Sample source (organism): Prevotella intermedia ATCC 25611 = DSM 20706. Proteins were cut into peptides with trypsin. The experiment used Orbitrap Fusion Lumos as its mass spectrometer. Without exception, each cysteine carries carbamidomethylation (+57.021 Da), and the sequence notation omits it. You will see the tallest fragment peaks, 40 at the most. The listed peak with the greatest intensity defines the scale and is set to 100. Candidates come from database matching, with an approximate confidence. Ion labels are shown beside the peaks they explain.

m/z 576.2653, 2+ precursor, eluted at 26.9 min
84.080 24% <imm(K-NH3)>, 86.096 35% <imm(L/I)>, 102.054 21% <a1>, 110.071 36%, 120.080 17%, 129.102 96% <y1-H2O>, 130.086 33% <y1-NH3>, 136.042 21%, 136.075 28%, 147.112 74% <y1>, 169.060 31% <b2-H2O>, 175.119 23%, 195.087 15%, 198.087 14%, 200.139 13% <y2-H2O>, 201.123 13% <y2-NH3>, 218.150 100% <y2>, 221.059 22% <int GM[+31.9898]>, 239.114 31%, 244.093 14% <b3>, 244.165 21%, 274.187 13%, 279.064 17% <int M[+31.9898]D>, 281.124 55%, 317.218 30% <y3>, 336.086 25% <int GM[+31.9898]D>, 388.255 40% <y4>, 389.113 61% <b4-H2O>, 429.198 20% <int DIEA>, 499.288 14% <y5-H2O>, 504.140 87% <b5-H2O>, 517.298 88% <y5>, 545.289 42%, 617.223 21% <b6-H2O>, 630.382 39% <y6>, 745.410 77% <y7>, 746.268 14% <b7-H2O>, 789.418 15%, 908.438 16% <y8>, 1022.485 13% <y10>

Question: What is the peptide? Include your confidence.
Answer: EGGM[+31.9898]DIEAVAK
Estimated probability: 0.90